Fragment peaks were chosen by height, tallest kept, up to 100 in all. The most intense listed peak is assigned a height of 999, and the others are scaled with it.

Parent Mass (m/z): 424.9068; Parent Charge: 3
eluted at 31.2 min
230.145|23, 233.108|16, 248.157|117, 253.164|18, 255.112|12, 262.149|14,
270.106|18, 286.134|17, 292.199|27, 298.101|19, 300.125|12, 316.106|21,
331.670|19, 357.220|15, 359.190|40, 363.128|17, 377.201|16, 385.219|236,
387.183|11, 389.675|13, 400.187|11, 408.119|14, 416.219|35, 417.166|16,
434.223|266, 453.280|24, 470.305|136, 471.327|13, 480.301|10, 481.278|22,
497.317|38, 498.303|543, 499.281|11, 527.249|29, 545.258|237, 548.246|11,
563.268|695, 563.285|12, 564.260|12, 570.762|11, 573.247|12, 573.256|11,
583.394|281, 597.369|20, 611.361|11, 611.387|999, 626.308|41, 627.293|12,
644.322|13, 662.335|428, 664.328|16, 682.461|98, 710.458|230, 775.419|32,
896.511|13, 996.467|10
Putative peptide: IRDLLVEGETK [0.99]
Formula: C55H97N15O19
Share of listed intensity explained: 88%
Backbone bonds with an ion: 7 of 10
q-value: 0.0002
Source protein: Uncharacterized protein (NEF87_001187, A0ABY6HR78)
Residues: 25-35
Species: Candidatus Lokiarchaeum
Observed mass: 1271.699 Da
Order not shown by the fragments: I1-D3, T10-K11
Annotated peaks:
ion	m/z
b5	611.387
y5	563.268
b4	498.303
y6	662.335
a5	583.394
y4	434.223
y5-H2O	545.258
b3	385.219
b6	710.458
a4	470.305
y2	248.157
a6	682.461
y3-H2O	359.190
y7	775.419
b4-NH3	481.278
y6(2+)	331.670
b2-NH3	253.164
y3	377.201
a3	357.220
y6-H2O	644.322
b8	896.511

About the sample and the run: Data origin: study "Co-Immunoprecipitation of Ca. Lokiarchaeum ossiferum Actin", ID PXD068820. Taxon: Candidatus Lokiarchaeum ossiferum. Recorded for this sample: material: formaldehyde-crosslinked cell lysate; treatment: IgG beads (control); extract: immunoprecipitation, on-bead digest. Digestion was done with trypsin. Instrument of acquisition: timsTOF HT.